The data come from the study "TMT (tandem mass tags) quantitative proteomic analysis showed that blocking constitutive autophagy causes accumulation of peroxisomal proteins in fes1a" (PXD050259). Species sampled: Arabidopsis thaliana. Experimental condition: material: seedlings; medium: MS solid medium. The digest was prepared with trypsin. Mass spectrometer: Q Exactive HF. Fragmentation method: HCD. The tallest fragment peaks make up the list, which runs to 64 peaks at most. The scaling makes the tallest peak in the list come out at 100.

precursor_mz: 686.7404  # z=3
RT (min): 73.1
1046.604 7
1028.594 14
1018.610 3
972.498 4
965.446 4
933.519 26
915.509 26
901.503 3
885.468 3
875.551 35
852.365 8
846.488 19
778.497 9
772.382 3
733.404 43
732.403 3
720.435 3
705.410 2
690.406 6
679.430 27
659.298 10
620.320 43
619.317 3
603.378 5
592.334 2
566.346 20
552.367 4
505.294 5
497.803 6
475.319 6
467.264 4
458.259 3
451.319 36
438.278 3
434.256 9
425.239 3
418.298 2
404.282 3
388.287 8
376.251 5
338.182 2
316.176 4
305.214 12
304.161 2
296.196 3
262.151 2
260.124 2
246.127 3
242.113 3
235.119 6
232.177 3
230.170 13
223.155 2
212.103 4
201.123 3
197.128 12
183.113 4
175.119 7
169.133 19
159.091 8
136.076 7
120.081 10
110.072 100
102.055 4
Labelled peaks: Imm-E at 102.06 | Imm-H at 110.07 | int. PV-CO at 169.13 | int. IS-H2O at 183.11 | int. PV at 197.13 | int. IS at 201.12 | int. HP at 235.12 | tag ion at 305.21 | int. SLH at 338.18 | int. PVLD at 425.24 | b1+ at 434.26 | y5++ at 438.28 | y1+ at 451.32 | y6-H2O++ at 497.80 | b2+ at 505.29 | y2+ at 566.35 | b8++ at 592.33 | b3+ at 620.32 | y3+ at 679.43 | a4+ at 705.41 | b4+ at 733.40 | y4+ at 778.50 | b5+ at 846.49 | y5+ at 875.55 | b6-H2O+ at 915.51 | b6+ at 933.52 | a7+ at 1018.61 | b7-H2O+ at 1028.59 | b7+ at 1046.60
Proposed sequence: (+304.21)-EADLISLHPVLDK(+304.21)
Assignment confidence: very high, 99%
Modified residues: a TMTpro tag on the N-terminus and a TMTpro tag on K13; Precursor mass error: -1.2 ppm; Intensity explained: 75%; Backbone bonds with an ion: 12 of 12; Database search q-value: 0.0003; Precursor neutral mass: 2057.199 Da